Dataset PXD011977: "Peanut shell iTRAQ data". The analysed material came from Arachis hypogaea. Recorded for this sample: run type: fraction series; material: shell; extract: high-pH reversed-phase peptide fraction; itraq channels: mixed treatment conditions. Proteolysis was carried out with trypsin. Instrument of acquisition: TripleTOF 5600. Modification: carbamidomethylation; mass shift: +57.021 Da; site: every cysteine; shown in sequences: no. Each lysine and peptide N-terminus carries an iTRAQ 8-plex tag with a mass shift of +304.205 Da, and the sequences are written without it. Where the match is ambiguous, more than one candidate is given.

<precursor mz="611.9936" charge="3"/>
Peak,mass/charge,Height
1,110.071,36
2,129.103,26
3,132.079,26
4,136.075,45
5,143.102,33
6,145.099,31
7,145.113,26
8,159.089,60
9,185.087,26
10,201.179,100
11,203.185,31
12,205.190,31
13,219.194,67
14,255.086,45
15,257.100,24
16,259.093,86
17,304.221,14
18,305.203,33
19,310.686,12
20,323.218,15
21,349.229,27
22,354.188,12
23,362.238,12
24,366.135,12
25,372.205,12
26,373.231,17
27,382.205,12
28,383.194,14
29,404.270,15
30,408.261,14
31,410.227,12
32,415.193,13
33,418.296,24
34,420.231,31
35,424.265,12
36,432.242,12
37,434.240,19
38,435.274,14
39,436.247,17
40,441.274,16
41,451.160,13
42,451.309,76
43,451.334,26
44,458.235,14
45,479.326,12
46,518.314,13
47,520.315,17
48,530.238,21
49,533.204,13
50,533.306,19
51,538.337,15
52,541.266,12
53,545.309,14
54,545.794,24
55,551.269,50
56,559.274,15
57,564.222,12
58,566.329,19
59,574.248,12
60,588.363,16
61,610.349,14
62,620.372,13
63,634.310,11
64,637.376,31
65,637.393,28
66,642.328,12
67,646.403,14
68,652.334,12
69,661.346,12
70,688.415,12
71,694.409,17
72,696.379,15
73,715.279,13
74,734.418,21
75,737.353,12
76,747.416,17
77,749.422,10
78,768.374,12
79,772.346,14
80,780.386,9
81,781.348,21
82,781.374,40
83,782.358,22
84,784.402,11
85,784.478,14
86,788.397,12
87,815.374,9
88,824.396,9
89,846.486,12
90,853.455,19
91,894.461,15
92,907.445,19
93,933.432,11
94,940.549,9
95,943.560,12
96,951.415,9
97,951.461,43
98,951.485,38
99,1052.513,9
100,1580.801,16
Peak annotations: 310.686 (y2-NH3 2+), 408.261 (a1), 436.247 (b1), 451.309 (y1), 620.372 (y2-NH3), 634.310 (b3-H2O), 637.393 (y2), 652.334 (b3), 781.374 (b4), 784.478 (y3), 894.461 (b5), 940.549 (y5), 951.485 (b6)
Assignment: MDTEIGVFWK (0.90)
PTMs: only the fixed ones
Calculated monoisotopic mass: 1832.9956 Da
Error: -20.0 ppm
Explained intensity: 14%
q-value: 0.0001
Observed mass: 1832.959 Da
Order not shown by the fragments: D2-T3